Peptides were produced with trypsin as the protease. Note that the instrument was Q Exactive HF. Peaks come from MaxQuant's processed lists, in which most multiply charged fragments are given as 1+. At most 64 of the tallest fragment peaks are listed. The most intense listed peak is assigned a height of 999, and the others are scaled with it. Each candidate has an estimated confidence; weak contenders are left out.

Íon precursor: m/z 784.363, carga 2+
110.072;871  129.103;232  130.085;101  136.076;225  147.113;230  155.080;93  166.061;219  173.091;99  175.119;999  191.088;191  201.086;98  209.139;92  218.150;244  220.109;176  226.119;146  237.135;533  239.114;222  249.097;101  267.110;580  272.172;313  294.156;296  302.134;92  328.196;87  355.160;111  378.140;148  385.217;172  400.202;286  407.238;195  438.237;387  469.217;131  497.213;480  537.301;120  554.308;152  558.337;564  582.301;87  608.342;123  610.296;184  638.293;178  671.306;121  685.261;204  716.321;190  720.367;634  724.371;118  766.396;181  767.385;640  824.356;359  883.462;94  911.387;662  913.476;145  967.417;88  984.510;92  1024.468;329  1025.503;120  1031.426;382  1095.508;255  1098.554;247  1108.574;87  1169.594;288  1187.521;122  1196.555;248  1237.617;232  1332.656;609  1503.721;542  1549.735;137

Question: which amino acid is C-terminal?
It is lysine (K).

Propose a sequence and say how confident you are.
HEEM[+15.9949]AAFQAVGYAK (very high)

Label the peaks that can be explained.
110.072 imm. H, 267.110 b2, 438.237 y4, 1031.426 b9, 218.150 y2, 129.103 y1-H2O, 1237.617 y12-CH4SO, 147.113 y1, 136.076 imm. Y, 239.114 a2, 685.261 b6, 378.140 b3-H2O, 608.342 y6, 1187.521 b11, 537.301 y5, 249.097 b2-H2O, 130.085 y1-NH3, 883.462 y8, 1108.574 y11-CH4SO